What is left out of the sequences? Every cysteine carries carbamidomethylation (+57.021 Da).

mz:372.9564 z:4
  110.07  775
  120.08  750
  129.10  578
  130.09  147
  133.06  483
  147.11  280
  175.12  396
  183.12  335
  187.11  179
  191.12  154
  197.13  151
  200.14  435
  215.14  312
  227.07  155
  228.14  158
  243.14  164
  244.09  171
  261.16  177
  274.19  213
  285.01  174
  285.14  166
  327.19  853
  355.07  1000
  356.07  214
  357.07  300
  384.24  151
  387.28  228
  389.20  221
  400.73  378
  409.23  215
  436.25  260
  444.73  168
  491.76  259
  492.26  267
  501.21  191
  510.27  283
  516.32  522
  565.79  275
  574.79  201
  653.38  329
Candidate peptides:
- RNLQQHEHSALR [45%]
Annotation:
m/z 110.07: immonium H
m/z 175.12: y1
m/z 384.24: b3
m/z 389.20: b6 2+
m/z 444.73: b7-H2O 2+

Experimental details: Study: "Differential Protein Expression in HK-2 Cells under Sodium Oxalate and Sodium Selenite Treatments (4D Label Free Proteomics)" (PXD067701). Sample from Homo sapiens. Sample details: strain: HK-2; material: cells; treatment: sodium oxalate. The digesting enzyme was trypsin. Instrument and fragmentation method: Q Exactive, HCD.